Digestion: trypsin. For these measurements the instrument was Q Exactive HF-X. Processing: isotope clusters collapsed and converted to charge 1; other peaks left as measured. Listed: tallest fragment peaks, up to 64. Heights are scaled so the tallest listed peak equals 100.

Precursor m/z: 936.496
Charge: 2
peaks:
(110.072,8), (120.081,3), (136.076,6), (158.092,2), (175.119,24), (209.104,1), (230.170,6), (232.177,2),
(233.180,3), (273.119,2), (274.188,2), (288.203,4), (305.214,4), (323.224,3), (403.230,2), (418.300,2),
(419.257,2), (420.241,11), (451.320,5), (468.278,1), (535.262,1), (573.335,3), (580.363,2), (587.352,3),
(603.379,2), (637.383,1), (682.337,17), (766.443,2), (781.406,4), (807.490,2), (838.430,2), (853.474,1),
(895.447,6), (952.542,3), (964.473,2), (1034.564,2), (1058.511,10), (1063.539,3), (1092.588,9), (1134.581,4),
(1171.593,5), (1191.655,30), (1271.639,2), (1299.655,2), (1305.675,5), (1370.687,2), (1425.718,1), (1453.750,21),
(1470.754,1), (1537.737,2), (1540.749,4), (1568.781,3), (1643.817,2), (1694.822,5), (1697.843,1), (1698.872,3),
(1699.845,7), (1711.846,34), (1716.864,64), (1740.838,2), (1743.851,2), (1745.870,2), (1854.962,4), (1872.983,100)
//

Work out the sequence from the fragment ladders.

The precursor at m/z 936.496, charge 2+, has a neutral mass of 1870.977 Da.

y ions in order from the C-terminus, measured from water plus a proton (19.018):
y1 175.119: +156.101 = R
y3 403.230: +228.111 = possibly D + L/I, or E + V, or M + P
y5 573.335: +170.105 = possibly A + V, or G + L/I
y ion 1034.564: +461.229 = a gap, not read here
y ion 1305.675: +271.111 = possibly D + R
Taking the last y ion from MH+ leaves 566.31 = possibly D + F, after taking off the terminal +304.21

b series read N-terminus first; origin at a proton (1.007):
b1 420.241: +419.234 = D with the terminal +304.21
b3 682.337: +262.096 = possibly D + F, or M + M
b4 781.406: +99.069 = V
b5 838.430: +57.024 = G
b6 895.447: +57.017 = G
b7 1058.511: +163.064 = Y
b8 1171.593: +113.082 = L/I
b9 1299.655: +128.062 = Q
b10 1370.687: +71.032 = A

Across the two ladders, b 420.241 to the complement of y 1305.675: 147.08 = F
Across the two ladders, b 682.337 to the complement of y 1305.675: 115.02 = possibly D
Across the two ladders, b 1370.687 to the complement of y 403.230: 99.08 = V

Together the steps give [TMTpro]-DF[115.02 Da]VGGYLQAV[228.111 Da]R, with each open stretch written as its mass. L is written for L/I.

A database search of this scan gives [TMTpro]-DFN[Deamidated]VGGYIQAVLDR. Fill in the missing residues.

Gap 115.02 -> N[Deamidated] (115.027)
Gap 228.111 -> LD (228.111)
Calculated mass 1870.975 Da; observed 1870.977 Da.

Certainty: very high, 99%
Identified fragments: 120.081 -> imm F, 136.076 -> imm Y, 158.092 -> y1-NH3, 175.119 -> y1, 273.119 -> y2-NH3, 305.214 -> cleaved tag, 403.230 -> y3, 420.241 -> b1, 573.335 -> y5, 682.337 -> b3, 781.406 -> b4, 838.430 -> b5, 895.447 -> b6, 1034.564 -> y9, 1058.511 -> b7, 1171.593 -> b8, 1299.655 -> b9, 1305.675 -> y12, 1370.687 -> b10